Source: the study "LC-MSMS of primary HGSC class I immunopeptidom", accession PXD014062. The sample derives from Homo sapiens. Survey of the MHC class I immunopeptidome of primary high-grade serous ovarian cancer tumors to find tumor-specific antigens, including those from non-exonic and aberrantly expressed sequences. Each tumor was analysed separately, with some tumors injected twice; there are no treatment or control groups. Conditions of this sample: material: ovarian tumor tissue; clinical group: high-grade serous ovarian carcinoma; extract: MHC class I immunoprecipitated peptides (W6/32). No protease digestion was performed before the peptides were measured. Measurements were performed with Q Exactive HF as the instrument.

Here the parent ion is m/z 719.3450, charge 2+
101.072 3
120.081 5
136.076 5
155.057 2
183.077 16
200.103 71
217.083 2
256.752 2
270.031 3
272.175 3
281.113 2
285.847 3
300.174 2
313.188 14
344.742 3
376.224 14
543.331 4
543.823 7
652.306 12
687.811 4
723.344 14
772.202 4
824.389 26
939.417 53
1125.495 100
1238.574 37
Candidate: AQIWDTAGQERY [99%]
Chemical formula: C63H92N18O21
Intensity explained: 87%
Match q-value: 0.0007
Residues the ladder does not order: A1-Q2, G8-Y12
Labelled peaks: 101.072 Imm-Q, 136.076 Imm-Y, 183.077 b2-17, 200.103 b2, 217.083 DT internal, 272.175 IW-28 internal, 300.174 IW internal, 313.188 b3, 652.306 y5, 723.344 y6, 824.389 y7, 939.417 y8, 1125.495 y9, 1238.574 y10